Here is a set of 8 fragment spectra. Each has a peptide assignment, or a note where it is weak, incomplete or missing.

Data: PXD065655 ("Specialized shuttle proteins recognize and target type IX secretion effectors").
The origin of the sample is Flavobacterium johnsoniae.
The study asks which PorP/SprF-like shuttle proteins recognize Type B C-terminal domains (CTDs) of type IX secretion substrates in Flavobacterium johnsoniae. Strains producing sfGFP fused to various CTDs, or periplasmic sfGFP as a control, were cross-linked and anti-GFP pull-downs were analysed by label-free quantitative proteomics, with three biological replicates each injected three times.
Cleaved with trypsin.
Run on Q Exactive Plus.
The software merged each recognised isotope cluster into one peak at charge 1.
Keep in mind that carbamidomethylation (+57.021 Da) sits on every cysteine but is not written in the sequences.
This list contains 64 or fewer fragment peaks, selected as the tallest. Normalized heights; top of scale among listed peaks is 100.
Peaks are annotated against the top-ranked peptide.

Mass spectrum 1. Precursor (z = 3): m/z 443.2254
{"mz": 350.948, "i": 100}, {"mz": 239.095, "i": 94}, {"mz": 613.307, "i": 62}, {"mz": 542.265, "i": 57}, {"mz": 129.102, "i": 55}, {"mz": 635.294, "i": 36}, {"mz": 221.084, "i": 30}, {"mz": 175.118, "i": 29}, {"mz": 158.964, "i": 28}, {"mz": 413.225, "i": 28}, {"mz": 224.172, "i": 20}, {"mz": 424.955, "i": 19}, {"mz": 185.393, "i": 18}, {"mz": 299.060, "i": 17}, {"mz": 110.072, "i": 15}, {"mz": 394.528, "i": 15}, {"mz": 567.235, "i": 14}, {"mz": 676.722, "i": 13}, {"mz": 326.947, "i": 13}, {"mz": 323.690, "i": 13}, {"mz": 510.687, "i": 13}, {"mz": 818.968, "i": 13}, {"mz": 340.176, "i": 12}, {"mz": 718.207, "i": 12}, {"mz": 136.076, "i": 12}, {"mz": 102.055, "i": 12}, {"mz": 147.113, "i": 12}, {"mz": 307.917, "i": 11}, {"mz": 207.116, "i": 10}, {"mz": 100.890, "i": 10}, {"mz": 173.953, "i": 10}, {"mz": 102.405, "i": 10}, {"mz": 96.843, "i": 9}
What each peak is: 175.118 y1 +R | 413.225 y3 +TH | 207.116 y3++ | 542.265 y4 +E | 613.307 y5 +A | 102.055 a1 | 110.072 Imm-H
Best match: EKDTQIAETHR [highly likely, 90%]
Chemical formula: C54H90N18O21 | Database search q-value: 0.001 | From protein: Flotillin (SAMN05444388_10855, A0A1M5R9L7) | Order not fixed by the main ion series: E1-I6, T9-H10

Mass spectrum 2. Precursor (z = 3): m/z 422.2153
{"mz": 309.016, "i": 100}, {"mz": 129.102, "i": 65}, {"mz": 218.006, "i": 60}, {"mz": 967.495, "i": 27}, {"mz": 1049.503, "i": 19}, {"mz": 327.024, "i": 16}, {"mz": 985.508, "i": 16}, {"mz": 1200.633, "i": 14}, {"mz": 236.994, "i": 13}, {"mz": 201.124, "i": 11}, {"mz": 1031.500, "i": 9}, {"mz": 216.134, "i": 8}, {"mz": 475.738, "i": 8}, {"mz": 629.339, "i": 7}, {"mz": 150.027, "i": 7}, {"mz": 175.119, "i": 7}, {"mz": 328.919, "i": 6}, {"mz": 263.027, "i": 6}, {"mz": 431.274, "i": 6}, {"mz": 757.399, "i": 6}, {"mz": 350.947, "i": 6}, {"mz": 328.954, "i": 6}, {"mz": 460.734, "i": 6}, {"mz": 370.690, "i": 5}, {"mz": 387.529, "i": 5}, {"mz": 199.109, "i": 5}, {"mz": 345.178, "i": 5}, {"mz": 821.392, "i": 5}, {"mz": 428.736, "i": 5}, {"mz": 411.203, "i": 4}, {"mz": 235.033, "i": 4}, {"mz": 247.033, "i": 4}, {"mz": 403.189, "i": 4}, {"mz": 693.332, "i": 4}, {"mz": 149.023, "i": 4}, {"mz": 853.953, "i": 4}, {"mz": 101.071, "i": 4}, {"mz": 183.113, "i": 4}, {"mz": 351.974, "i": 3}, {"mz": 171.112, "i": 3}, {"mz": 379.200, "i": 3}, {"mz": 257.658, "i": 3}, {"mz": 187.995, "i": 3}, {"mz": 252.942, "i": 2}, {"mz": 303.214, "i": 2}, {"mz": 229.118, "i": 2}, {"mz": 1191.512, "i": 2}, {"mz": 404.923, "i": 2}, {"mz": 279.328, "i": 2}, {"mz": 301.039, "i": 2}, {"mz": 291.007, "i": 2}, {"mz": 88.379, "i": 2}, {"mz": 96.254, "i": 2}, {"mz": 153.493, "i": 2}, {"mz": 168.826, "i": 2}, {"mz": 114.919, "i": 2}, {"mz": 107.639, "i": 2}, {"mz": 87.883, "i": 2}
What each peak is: 175.119 y1 +R | 303.214 y2 +K | 431.274 y3 +Q | 693.332 y5 +DM[Oxidation] | 821.392 y6 +Q | 411.203 y6++ | 460.734 y7++ +V | 1049.503 y8 +E | 216.134 b2 +SK | 345.178 b3 +E | 629.339 y5-CH4SO | 757.399 y6-CH4SO | 379.200 y6-CH4SO++ | 428.736 y7-CH4SO++ | 985.508 y8-CH4SO | 1031.500 y8-H2O | 199.109 b2-NH3 | 101.071 Imm-Q
Best match: SKEVQDM[Oxidation]QKR [highly likely, 90%]
Chemical formula: C50H89N17O19S | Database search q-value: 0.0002 | Order not fixed by the main ion series: S1-K2, D6-M7

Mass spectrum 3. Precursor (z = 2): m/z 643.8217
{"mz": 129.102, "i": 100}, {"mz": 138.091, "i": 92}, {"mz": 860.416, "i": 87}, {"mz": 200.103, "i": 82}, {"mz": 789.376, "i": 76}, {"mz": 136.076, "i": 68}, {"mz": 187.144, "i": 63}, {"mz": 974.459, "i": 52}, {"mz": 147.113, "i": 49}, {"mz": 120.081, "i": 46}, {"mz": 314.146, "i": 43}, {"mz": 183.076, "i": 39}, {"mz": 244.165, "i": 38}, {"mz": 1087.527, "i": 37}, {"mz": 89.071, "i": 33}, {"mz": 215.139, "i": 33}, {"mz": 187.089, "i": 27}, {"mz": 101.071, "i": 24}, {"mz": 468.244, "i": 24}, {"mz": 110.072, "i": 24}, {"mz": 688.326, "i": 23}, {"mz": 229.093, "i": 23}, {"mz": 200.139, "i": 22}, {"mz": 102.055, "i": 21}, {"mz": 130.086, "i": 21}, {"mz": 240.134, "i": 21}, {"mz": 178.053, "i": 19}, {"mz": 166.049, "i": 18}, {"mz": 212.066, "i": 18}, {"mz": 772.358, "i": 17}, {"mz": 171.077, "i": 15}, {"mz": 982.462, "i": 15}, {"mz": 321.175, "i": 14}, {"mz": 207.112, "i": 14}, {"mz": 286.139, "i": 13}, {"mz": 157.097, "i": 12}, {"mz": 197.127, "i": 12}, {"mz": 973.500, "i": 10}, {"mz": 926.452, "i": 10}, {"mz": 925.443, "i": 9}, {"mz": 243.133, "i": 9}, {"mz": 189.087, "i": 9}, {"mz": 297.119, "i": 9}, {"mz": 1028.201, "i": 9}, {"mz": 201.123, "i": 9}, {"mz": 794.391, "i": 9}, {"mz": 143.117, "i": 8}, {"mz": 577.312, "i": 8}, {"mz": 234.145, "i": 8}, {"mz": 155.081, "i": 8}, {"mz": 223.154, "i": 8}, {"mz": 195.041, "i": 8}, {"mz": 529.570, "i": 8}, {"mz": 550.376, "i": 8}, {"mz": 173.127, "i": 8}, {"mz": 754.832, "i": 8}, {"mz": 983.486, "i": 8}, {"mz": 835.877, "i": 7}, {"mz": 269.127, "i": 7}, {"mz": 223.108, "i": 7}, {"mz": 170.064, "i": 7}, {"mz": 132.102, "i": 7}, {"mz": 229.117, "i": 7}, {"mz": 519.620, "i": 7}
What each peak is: 147.113 y1 +K | 234.145 y2 +S | 321.175 y3 +S | 468.244 y4 +F | 688.326 y6 +GY | 789.376 y7 +T | 860.416 y8 +A | 973.500 y9 +L | 200.103 b2 +AQ | 314.146 b3 +N | 129.102 y1-H2O | 130.086 y1-NH3 | 772.358 y7-NH3 | 183.076 b2-NH3 | 297.119 b3-NH3 | 101.071 Imm-Q | 120.081 Imm-F | 136.076 Imm-Y
Best match: AQNLATGYFSSK [almost certain, 99%]
Chemical formula: C57H87N15O19 | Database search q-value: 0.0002 | From protein: CubicO group peptidase, beta-lactamase class C family (SAMN05444388_102226, A0A1M5IRV2) | Order not fixed by the main ion series: A1-Q2, G7-Y8

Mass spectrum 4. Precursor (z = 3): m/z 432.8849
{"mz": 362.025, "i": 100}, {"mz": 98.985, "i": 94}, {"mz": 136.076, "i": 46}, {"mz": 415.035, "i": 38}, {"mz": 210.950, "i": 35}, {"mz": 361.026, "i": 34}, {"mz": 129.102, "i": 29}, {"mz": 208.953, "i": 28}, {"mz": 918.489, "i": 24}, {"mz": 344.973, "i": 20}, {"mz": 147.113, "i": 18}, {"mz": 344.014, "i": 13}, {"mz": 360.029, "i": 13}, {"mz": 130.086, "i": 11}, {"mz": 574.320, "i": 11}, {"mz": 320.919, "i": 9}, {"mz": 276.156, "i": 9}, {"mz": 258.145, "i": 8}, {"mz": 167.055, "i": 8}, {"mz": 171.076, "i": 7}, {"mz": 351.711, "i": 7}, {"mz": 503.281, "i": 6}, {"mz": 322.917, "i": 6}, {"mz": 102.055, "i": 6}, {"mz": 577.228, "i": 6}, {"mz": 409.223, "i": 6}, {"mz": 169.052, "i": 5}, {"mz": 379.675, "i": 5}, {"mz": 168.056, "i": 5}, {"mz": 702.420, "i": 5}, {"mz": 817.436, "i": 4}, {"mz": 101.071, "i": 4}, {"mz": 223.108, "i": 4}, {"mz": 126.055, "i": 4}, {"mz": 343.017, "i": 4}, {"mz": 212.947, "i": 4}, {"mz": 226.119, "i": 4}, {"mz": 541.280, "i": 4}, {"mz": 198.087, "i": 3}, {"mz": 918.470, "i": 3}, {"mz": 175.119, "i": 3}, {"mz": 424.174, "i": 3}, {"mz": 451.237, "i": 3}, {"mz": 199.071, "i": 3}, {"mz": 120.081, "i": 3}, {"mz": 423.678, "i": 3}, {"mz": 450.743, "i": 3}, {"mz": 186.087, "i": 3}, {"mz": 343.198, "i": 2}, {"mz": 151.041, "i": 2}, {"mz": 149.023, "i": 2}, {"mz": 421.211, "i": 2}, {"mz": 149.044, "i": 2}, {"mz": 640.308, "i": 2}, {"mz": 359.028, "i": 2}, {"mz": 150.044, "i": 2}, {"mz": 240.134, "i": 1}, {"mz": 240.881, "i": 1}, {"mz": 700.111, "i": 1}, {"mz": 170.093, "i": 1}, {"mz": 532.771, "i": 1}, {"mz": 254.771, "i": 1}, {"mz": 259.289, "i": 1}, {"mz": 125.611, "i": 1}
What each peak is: 147.113 y1 +K | 276.156 y2 +E | 503.281 y4 +NI | 574.320 y5 +A | 702.420 y6 +K | 351.711 y6++ | 817.436 y7 +D | 409.223 y7++ | 918.489 y8 +T | 541.280 y9++ +Y | 129.102 y1-H2O | 130.086 y1-NH3 | 258.145 y2-H2O | 343.198 y6-NH3++ | 450.743 y8-H2O++ | 451.237 y8-NH3++ | 532.771 y9-NH3++ | 198.087 b2-H2O | 199.071 b2-NH3 | 577.228 b5-H2O | 101.071 a1 | 102.055 Imm-E | 136.076 Imm-Y
Best match: QSYTDKANIEK [almost certain, 99%]
Chemical formula: C55H89N15O21 | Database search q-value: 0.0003 | From protein: Carboxypeptidase regulatory-like domain-containing protein (SAMN05444388_104406, A0A1M5N398) | Order not fixed by the main ion series: Q1-S2, N8-I9

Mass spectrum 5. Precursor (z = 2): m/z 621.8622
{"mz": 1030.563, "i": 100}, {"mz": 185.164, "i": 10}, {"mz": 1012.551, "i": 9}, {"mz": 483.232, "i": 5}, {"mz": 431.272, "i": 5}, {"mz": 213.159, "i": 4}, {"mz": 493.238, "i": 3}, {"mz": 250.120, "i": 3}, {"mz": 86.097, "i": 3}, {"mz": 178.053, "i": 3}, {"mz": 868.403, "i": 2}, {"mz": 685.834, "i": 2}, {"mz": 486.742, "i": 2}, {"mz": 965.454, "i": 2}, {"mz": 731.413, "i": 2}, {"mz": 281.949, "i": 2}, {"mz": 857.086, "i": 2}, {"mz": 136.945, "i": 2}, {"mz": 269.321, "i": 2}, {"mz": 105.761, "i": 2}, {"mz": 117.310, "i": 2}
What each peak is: 431.272 y3 +QRK | 731.413 y6 +GKD | 1030.563 y9 +PTT | 213.159 b2 +LV | 1012.551 y9-H2O | 185.164 a2 | 86.097 Imm-L/I
Best match: LVPTTGKDQRK [highly likely, 90%]
Chemical formula: C53H95N17O17 | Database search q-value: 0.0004 | From protein: Outer membrane lipoprotein-sorting protein (SAMN05444388_106153, A0A1M5Q2X5) | Order not fixed by the main ion series: L1-V2, P3-T5, G6-D8, Q9-K11

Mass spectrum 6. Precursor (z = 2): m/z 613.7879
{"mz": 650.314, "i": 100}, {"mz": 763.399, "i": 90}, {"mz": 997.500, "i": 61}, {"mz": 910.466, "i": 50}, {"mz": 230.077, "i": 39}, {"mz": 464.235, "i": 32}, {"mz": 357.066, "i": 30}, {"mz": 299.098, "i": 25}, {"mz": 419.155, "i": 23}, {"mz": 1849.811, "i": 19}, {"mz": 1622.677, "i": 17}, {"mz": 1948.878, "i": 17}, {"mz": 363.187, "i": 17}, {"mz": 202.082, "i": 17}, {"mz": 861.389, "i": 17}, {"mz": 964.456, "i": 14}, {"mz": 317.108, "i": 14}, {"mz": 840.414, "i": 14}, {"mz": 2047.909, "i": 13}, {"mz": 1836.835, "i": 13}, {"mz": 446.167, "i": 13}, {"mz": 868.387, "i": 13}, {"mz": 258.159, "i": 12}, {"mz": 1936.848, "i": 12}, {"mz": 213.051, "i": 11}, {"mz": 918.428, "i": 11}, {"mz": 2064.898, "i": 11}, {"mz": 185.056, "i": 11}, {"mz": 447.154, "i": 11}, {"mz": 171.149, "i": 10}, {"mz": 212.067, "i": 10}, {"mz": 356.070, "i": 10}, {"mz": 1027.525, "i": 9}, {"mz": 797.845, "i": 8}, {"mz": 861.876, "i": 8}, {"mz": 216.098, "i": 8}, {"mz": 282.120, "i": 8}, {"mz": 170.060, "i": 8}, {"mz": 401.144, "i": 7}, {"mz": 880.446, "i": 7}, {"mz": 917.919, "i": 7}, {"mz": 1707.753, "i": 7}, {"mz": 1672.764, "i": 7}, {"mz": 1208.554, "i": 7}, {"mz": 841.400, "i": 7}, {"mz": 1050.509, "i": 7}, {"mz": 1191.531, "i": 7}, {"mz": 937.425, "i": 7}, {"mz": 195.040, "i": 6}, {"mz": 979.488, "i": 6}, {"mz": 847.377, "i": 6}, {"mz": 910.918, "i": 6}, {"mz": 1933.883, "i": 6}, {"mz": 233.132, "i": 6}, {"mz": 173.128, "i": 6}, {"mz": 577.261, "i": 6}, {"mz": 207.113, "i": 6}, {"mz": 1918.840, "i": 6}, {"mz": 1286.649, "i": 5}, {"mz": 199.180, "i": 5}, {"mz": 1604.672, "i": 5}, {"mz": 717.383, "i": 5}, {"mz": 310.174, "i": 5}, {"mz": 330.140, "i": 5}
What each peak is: 363.187 y3 +SEK | 464.235 y4 +T | 650.314 y5 +W | 763.399 y6 +I | 910.466 y7 +F | 997.500 y8 +S | 230.077 b2 +DN | 317.108 b3 +S | 577.261 b5 +FI | 979.488 y8-H2O | 212.067 b2-H2O | 213.051 b2-NH3 | 299.098 b3-H2O | 446.167 b4-H2O | 447.154 b4-NH3 | 202.082 a2
Best match: DNSFIWTSEK [almost certain, 99%]
Chemical formula: C55H79N13O19 | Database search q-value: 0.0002 | Order not fixed by the main ion series: D1-N2, S8-K10

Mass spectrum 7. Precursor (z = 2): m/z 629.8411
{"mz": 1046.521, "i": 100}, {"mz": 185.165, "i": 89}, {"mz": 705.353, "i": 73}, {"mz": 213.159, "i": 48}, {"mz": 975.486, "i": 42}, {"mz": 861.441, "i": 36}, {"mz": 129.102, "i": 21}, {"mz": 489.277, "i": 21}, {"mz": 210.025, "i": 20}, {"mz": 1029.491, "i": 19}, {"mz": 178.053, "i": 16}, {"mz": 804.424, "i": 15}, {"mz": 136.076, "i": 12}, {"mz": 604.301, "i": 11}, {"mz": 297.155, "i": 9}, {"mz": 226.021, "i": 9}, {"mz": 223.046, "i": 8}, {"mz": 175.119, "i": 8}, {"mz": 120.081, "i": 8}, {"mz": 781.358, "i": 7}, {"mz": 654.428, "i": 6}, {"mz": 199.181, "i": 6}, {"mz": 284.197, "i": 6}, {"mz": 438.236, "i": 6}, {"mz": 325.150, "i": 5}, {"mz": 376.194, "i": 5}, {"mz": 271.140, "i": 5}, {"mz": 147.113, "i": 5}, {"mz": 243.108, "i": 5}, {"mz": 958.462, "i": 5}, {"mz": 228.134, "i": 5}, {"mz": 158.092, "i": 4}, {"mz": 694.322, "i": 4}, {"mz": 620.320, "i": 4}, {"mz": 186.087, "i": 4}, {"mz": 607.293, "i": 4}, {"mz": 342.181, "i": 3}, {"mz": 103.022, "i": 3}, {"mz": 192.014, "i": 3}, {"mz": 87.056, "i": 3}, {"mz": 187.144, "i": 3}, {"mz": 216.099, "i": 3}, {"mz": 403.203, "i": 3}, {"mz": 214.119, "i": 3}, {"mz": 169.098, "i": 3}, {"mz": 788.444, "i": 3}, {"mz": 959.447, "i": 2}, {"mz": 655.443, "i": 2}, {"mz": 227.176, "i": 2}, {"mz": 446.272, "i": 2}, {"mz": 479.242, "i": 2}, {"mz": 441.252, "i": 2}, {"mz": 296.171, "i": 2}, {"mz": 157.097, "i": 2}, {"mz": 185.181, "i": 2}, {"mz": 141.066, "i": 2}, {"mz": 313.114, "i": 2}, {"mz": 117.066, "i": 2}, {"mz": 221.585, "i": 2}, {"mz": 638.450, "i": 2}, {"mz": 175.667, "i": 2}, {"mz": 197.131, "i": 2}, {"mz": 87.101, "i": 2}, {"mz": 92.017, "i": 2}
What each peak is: 175.119 y1 +R | 376.194 y3 +NS | 489.277 y4 +I | 604.301 y5 +D | 705.353 y6 +T | 804.424 y7 +V | 861.441 y8 +G | 975.486 y9 +N | 1046.521 y10 +A | 213.159 b2 +VI | 284.197 b3 +A | 158.092 y1-NH3 | 958.462 y9-NH3 | 479.242 y9-H2O++ | 1029.491 y10-NH3 | 438.236 b5-NH3 | 185.165 a2 | 129.102 GV-CO internal | 157.097 GV internal | 186.087 AN internal | 228.134 IN internal | 243.108 ANG internal | 271.140 NGV internal | 87.056 Imm-N
Best match: VIANGVTDINSR [almost certain, 99%]
Chemical formula: C52H91N17O19 | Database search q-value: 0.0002 | Order not fixed by the main ion series: V1-I2, N10-S11

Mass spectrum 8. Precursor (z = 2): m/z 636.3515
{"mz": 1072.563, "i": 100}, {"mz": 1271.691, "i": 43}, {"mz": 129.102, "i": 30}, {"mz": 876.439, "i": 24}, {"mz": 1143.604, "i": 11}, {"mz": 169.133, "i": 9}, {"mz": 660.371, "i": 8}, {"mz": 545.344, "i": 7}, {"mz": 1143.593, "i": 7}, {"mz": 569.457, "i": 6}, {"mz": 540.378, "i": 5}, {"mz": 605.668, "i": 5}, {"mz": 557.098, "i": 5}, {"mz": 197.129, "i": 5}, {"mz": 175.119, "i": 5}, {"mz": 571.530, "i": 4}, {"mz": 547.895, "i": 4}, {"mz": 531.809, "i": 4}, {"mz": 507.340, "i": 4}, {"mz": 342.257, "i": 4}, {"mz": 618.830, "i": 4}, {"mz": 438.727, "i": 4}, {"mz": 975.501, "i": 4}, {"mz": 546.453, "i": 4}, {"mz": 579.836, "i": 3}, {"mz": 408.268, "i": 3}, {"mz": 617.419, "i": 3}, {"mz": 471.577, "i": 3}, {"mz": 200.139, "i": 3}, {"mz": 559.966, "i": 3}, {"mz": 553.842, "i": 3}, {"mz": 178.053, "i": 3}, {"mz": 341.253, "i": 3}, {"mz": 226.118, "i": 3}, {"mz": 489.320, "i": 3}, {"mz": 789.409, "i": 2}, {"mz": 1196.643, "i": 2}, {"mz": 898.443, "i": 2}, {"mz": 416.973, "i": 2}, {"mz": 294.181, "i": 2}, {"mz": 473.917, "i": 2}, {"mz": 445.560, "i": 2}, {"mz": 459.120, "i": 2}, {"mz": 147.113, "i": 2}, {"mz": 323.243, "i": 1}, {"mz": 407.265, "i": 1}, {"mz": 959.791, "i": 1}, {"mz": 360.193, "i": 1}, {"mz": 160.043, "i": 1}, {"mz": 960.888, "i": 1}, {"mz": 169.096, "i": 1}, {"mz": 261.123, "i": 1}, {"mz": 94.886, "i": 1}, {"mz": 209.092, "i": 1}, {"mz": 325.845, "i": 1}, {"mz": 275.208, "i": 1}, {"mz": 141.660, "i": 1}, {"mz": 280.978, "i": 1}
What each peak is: 175.119 y1 +R | 1072.563 y10 | 1143.604 y11 +A | 200.139 b2 +KA | 1271.691 precursor
Best match: KAIPTPATETSR [more likely than not, 75%]